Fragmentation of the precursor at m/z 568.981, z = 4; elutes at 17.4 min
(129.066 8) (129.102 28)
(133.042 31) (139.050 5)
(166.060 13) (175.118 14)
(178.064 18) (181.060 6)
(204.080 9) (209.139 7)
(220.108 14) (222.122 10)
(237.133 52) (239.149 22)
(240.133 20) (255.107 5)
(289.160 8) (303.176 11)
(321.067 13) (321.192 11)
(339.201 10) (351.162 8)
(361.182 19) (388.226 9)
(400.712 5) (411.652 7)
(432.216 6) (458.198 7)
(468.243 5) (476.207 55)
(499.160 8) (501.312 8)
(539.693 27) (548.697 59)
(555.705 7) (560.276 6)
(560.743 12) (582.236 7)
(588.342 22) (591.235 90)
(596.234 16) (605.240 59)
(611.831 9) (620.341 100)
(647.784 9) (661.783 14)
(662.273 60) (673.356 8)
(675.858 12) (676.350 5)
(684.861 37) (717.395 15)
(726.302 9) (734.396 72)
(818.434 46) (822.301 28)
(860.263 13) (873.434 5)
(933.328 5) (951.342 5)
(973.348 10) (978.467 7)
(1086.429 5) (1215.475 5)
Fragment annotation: [(361.182, "y3"), (476.207, "y4"), (591.235, "y5"), (662.273, "y6"), (822.301, "y7"), (411.652, "y7++"), (951.342, "y8"), (237.133, "b2"), (548.697, "b9++"), (605.240, "b10++"), (661.783, "b11++"), (726.302, "b12++"), (458.198, "y4-H2O"), (933.328, "y8-H2O"), (539.693, "b9-H2O++"), (596.234, "b10-H2O++"), (209.139, "a2"), (321.067, "int(C[+57.0215]C[+57.0215])"), (133.042, "immonium C(cam)")]
Best match: VHTEC[+57.0215]C[+57.0215]HGDLLEC[+57.0215]ADDRAD - 0.99
Theoretical neutral mass: 2271.8943 Da | Cleavages seen: 9 of 18 | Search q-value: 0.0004 | Protein: Albumin (ALB, P02768) | Protein positions: 265-283 | Protein's organism: Homo sapiens

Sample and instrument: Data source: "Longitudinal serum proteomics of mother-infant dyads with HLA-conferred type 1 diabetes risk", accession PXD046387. The biological source of the sample is Homo sapiens. Sample conditions: material: cord blood serum; clinical group: HLA-conferred type 1 diabetes risk; time: birth. Proteins were digested with trypsin. The measurements used Q Exactive HF as the mass spectrometer and HCD for fragmentation.